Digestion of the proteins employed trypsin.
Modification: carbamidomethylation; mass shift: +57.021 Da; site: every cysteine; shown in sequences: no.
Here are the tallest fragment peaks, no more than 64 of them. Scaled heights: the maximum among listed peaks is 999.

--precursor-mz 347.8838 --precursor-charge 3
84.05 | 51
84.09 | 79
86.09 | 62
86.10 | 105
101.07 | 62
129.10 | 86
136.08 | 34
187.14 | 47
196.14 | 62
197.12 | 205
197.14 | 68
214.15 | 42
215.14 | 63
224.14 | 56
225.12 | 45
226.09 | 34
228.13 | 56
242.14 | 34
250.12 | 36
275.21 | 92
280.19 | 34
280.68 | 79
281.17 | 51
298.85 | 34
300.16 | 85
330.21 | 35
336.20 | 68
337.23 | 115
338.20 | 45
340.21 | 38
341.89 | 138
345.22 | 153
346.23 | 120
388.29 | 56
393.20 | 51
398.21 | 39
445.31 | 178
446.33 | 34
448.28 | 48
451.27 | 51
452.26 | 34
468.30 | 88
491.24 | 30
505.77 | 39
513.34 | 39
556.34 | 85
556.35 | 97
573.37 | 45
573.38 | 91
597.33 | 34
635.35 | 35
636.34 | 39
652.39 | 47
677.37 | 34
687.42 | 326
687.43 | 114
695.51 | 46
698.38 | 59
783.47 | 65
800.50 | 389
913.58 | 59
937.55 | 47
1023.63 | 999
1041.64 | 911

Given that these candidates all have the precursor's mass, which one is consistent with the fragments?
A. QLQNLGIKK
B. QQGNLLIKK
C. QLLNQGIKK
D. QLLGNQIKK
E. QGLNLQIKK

Answer: C
The b and y ions that match come to 6 for A, 3 for B, 8 for C, 5 for D and 3 for E.

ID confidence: 99%
Fragment ions:
129.10: y_1-H2O+
224.14: b_2-H2O+
225.12: b_2-NH3+
275.21: y_2+
337.23: b_3-H2O+
388.29: y_3+
445.31: y_4+
451.27: b_4-H2O+
556.34: y_5-NH3+
573.38: y_5+
597.33: b_5+
636.34: b_6-H2O+
687.42: y_6+
783.47: y_7-NH3+
800.50: y_7+
913.58: y_8+
1041.64: prec+